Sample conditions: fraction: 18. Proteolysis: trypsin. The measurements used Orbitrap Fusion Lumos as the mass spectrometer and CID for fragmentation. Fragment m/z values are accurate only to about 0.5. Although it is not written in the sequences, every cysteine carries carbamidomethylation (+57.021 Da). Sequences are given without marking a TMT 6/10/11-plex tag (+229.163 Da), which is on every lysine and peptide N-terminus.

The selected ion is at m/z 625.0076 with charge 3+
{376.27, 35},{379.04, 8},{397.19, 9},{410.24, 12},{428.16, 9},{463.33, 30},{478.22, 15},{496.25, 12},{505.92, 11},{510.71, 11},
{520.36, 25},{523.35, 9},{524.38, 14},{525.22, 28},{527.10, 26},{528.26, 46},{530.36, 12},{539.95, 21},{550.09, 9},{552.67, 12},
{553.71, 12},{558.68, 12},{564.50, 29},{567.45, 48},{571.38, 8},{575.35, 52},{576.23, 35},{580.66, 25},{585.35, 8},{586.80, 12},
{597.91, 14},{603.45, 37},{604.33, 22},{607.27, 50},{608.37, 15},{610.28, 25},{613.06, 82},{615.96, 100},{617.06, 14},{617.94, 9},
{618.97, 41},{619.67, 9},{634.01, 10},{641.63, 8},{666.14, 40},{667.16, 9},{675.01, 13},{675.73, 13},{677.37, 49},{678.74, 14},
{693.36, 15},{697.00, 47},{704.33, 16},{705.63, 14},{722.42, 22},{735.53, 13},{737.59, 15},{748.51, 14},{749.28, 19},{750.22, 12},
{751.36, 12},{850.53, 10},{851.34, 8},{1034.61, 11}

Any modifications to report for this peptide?
Nope.

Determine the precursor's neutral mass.
1872.001 Da; that is (m/z − 1.00728) times 3.

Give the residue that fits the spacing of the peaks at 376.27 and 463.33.
The gap amounts to 87.06; the matching residue is serine (S) at residue mass 87.03.

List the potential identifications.
GFGIFVDSVDSGSK
Match confidence: 0.99

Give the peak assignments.
376.27: y1
463.33: y2
520.36: y3
607.27: y4
722.42: y5
751.36: b5
850.53: b6
634.01: b10++
677.37: b11++
567.45: b9-H2O++
697.00: b12-H2O++
618.97: prec-H2O+++
608.37: y4 iso1

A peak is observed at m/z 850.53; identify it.
For m/z 850.53, the assignment is b6: the first 6 residues (GFGIFV), charge 1+.

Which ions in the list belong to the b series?
b5, b6, b10 and b11.

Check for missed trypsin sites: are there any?
No missed cleavages.

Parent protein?
Rap guanine nucleotide exchange factor 2 (RAPGEF2, Q9Y4G8), residues 408 to 421.